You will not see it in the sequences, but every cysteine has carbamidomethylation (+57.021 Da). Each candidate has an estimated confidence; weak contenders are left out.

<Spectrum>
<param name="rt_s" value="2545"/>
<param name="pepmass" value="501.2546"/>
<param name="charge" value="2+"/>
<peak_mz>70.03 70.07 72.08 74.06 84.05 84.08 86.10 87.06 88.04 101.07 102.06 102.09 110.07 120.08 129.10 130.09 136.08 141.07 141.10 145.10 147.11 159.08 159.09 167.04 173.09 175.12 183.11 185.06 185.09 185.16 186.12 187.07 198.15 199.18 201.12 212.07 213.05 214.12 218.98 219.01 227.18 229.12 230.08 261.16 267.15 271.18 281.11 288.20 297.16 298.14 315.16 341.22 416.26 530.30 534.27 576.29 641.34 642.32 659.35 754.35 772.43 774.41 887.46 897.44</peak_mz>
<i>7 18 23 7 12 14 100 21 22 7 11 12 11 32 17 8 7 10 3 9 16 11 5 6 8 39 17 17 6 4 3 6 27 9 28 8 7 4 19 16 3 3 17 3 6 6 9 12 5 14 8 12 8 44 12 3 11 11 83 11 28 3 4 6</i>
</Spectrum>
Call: NDLENQLR
P(correct): 0.99
Modified residues: none; Theoretical neutral mass: 1000.4938 Da; Error: +0.9 ppm; Bonds covered: 7 of 7; Neutral mass: 1000.495 Da; Order not shown by the fragments: none
Matched peaks:
ion	m/z
y1	175.12
y2	288.20
y3	416.26
y4	530.30
y5	659.35
y6	772.43
y7	887.46
b2	230.08
y2-NH3	271.18
y5-H2O	641.34
y5-NH3	642.32
b2-H2O	212.07
b2-NH3	213.05
a1	87.06
a3	315.16
int DL-CO	201.12
int DL	229.12
Imm-E-H2O	84.05
Imm-L/I	86.10
Imm-D	88.04
Imm-Q	101.07
Imm-E	102.06

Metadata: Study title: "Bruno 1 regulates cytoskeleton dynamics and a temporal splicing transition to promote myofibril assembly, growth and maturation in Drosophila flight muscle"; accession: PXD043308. Source species: Drosophila melanogaster. Cleavage enzyme: trypsin. Tandem mass spectra were obtained on Q Exactive HF by means of HCD fragmentation.